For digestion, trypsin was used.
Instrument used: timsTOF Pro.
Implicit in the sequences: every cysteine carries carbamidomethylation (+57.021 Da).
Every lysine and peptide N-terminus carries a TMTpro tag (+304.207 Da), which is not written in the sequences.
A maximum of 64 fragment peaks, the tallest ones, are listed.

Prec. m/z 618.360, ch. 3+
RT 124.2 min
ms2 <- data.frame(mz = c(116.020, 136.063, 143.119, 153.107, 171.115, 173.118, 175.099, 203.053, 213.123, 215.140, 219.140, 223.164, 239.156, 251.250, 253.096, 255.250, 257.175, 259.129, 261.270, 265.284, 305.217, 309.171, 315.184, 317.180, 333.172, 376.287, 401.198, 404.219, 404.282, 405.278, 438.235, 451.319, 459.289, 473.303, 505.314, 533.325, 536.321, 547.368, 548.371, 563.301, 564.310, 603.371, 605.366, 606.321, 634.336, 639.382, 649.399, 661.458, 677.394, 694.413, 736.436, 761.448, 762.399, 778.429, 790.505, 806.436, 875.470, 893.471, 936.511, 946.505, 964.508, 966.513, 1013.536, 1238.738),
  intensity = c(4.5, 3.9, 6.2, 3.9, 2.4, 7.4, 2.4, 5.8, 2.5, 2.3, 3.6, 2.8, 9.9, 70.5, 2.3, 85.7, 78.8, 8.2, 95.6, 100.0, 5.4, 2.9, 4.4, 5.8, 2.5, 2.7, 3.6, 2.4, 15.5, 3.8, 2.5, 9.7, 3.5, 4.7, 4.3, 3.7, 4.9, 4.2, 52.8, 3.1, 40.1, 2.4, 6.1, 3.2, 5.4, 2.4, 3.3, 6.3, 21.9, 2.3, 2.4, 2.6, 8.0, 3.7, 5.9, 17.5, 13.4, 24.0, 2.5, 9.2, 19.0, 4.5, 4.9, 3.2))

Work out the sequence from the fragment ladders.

The uncharged mass of the precursor at m/z 618.360 (3+) is 1852.058 Da.

y fragments, read from the C-terminus, starting with one water and one proton (19.018):
y1 451.319: +432.301 = K(+304.21)
y2 548.371: +97.052 = P
y3 661.458: +113.087 = L/I
y4 790.505: +129.047 = E
Subtract the last y ion from the whole peptide (MH+): 1062.56 = a gap of unknown composition

Series: b; read from: N-terminus; start: a proton (1.007):
b1 404.282: +403.275 = V with the terminal +304.21
b2 564.310: +160.028 = C(+57.02)
b3 677.394: +113.084 = L/I
b4 806.436: +129.042 = E
b5 893.471: +87.035 = S
b6 964.508: +71.037 = A

Across the two ladders, b 964.508 to the complement of y 790.505: 99.06 = V

Peptide match VCLESAVELPK; calc. mass 1852.063 Da. Caveat: nothing in these steps tells L from I.

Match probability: 99%
Peak assignments: y1 (451.319), y2 (548.371), y3 (661.458), y4 (790.505), b1 (404.282), b2 (564.310), b3 (677.394), b4 (806.436), b5 (893.471), b6 (964.508), b5-H2O (875.470), b6-H2O (946.505), a1 (376.287), a2 (536.321), a3 (649.399), a6 (936.511)